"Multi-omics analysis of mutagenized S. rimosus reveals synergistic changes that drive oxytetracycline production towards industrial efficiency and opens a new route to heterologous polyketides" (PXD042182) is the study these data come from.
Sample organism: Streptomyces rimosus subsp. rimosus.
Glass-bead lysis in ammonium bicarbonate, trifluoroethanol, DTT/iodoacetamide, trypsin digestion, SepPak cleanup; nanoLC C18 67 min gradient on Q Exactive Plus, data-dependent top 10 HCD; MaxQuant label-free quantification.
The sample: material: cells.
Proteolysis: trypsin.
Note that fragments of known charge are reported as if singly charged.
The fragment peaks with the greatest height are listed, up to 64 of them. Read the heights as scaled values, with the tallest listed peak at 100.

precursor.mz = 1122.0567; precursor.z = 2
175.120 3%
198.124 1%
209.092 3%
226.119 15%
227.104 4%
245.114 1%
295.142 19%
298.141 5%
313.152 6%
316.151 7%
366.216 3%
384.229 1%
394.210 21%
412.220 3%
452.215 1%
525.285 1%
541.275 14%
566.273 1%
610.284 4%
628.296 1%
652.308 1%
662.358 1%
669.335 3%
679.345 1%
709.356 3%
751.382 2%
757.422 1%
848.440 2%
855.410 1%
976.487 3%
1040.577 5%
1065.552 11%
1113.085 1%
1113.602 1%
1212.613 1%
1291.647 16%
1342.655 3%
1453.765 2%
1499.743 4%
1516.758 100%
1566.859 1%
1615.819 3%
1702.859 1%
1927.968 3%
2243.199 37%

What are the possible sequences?
1. (+42.01)-TTAPQSVPQPEPLWQPGPDR (99%)

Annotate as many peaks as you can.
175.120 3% [y(1)]
198.124 1% [int. PQ-CO]
209.092 3% [none]
226.119 15% [int. PQ]
227.104 4% [b(2)-H2O]
245.114 1% [b(2)]
295.142 19% [int. PQS-H2O]
298.141 5% [b(3)-H2O]
313.152 6% [int. PQS]
316.151 7% [b(3)]
366.216 3% [none]
384.229 1% [none]
394.210 21% [none]
412.220 3% [int. PQSV]
452.215 1% [int. PQPE]
525.285 1% [int. PLWQ]
541.275 14% [y(5)]
566.273 1% [none]
610.284 4% [b(6)-H2O]
628.296 1% [b(6)]
652.308 1% [y(6)-NH3]
662.358 1% [int. PQPEPL]
669.335 3% [y(6)]
679.345 1% [none]
709.356 3% [b(7)-H2O]
751.382 2% [int. PEPLWQ]
757.422 1% [none]
848.440 2% [none]
855.410 1% [y(7)]
976.487 3% [none]
1040.577 5% [none]
1065.552 11% [y(9)]
1113.085 1% [none]
1113.602 1% [none]
1212.613 1% [none]
1291.647 16% [y(11)]
1342.655 3% [none]
1453.765 2% [none]
1499.743 4% [y(13)-NH3]
1516.758 100% [y(13)]
1566.859 1% [none]
1615.819 3% [y(14)]
1702.859 1% [b(15)]
1927.968 3% [y(17)]
2243.199 37% [none]

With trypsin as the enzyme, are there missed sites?
No.